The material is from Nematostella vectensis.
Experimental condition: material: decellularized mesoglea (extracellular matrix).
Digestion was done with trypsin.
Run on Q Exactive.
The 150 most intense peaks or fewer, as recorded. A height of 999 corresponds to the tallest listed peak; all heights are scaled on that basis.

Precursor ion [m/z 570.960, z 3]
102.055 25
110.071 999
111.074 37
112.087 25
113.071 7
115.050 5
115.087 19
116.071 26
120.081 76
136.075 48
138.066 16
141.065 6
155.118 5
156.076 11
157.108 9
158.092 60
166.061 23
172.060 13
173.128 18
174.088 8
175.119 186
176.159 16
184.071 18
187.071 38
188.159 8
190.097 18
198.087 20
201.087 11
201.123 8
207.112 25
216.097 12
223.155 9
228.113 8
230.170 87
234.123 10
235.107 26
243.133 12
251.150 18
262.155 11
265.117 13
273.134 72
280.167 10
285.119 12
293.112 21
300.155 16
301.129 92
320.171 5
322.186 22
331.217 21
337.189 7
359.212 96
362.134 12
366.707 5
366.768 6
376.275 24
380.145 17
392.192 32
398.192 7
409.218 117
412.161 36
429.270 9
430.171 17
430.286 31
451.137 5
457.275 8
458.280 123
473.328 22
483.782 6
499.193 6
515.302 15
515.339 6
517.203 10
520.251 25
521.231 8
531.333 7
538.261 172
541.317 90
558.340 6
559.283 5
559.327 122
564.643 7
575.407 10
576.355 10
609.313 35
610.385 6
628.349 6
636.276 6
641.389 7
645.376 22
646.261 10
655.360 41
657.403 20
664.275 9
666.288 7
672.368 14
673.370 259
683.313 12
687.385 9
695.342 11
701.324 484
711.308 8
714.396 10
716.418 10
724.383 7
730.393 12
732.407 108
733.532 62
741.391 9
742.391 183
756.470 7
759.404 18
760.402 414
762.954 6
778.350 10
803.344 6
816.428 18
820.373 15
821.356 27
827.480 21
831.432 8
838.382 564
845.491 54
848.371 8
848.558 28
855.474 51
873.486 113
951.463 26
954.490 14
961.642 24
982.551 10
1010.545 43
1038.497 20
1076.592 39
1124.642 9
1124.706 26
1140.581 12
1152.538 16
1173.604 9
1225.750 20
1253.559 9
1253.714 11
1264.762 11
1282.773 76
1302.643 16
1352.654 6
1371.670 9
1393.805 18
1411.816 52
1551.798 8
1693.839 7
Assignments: 175.119: y1 +R, 322.186: y2 +F, 409.218: y3 +S, 538.261: y4 +E, 701.324: y5 +Y, 838.382: y6 +H, 951.463: y7 +I, 1038.497: y8 +S, 1152.538: y9 +N, 1352.654: y11 +VT, 359.212: b1 +[+229.1629]-E, 458.280: b2 +V, 559.327: b3 +T, 673.370: b4 +N, 760.402: b5 +S, 873.486: b6 +I, 1010.545: b7 +H, 1173.604: b8 +Y, 1302.643: b9 +E, 695.342: b10++ +S, 157.108: y1-H2O, 158.092: y1-NH3, 392.192: y3-NH3, 520.251: y4-H2O, 521.231: y4-NH3, 683.313: y5-H2O, 820.373: y6-H2O, 821.356: y6-NH3, 541.317: b3-H2O, 655.360: b4-H2O, 742.391: b5-H2O, 855.474: b6-H2O, 1371.670: b10-H2O, 331.217: a1, 430.286: a2, 531.333: a3, 645.376: a4, 732.407: a5, 845.491: a6, 982.551: a7, 173.128: VT-CO internal, 198.087: TN-H2O internal, 201.123: VT internal, 207.112: SF-CO internal, 216.097: TN internal, 223.155: IH-CO internal, 235.107: SF internal, 251.150: IH internal, 265.117: YE-CO internal, 273.134: HY-CO internal, 293.112: YE internal, 301.129: HY internal, 362.134: YES-H2O internal, 380.145: YES internal, 412.161: HYE-H2O internal, 430.171: HYE internal, 517.203: HYES internal, 102.055: imm(E), 110.071: imm(H), 112.087: imm(R-NH3), 120.081: imm(F), 136.075: imm(Y), 230.170: cleaved tag, 111.074: imm(H) iso1
Top hit: [+229.1629]-EVTNSIHYESFR
ID confidence: almost certain
Close rivals: none in contention
Calculated monoisotopic mass: 1709.8576 Da
Bonds covered: 11 of 11
From protein: Septin-type G domain-containing protein (NEMVEDRAFT_v1g83690, A7RJF9)
Location: 91-102
Protein's organism: Nematostella vectensis
Observed mass: 1709.858 Da